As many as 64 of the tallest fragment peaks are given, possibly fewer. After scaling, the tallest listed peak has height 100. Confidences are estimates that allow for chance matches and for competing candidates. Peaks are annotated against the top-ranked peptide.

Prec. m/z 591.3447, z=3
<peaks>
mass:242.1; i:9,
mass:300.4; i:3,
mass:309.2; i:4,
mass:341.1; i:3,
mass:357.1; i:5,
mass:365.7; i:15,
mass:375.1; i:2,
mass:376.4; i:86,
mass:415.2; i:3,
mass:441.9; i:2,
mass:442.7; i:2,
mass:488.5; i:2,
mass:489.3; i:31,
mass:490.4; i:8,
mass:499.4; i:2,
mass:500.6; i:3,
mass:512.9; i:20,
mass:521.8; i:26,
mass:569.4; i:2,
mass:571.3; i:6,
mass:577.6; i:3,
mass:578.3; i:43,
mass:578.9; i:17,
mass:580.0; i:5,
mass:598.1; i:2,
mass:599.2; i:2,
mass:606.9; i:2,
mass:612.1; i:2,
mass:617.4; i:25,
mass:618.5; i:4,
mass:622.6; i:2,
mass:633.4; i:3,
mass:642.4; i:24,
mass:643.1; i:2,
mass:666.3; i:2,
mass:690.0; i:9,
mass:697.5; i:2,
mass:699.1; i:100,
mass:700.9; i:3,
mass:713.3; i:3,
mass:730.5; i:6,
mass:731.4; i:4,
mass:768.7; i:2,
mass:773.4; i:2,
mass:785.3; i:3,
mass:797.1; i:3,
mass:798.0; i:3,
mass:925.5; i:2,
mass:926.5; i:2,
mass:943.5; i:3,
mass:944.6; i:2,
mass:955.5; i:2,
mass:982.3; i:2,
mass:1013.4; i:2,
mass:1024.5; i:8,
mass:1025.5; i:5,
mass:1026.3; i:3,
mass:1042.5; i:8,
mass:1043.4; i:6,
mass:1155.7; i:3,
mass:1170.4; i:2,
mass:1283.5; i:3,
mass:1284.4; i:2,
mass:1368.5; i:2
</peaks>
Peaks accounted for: 376.4 (y1 +K(tmt)); 489.3 (y2 +L); 617.4 (y3 +Q); 309.2 (y3 2+); 730.5 (y4 +L); 365.7 (y4 2+); 571.3 (b5); 785.3 (b7 +TL); 943.5 (b9 +GT); 1042.5 (b10 +V); 521.8 (b10 2+); 1155.7 (b11 +L); 578.3 (b11 2+); 1283.5 (b12 +Q); 642.4 (b12 2+); 699.1 (b13 2+ +L); 925.5 (b9-H2O); 1024.5 (b10-H2O); 512.9 (b10-H2O 2+); 569.4 (b11-H2O 2+); 633.4 (b12-H2O 2+); 690.0 (b13-H2O 2+); 490.4 (y2 iso1); 618.5 (y3 iso1); 731.4 (y4 iso1); 926.5 (b9-H2O iso1); 944.6 (b9 iso1); 1043.4 (b10 iso1); 1284.4 (b12 iso1)
Top hit: NPMVETLGTVLQLK(tmt)
ID confidence: 0.99
Modified residues: a TMT 6/10/11-plex tag on K14; Molecular formula: C76[13C]4H139N18[15N]O23S; Precursor mass error: +0.4 ppm; Share of listed intensity explained: 81%; Cleavages seen: 7 of 13; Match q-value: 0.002; Protein's organism: Homo sapiens; Order taken from the database: N1-E5, T6-L7, G8-T9

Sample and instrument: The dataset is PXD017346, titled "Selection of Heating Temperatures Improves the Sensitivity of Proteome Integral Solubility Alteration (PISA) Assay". The analysed material came from Homo sapiens. Conditions of this sample: material: cell line lysate. Proteins were proteolysed with trypsin. The peptide ions were fragmented by CID; the mass spectrometer was Orbitrap Fusion. Low-resolution MS/MS; allow 0.5 m/z on fragment masses.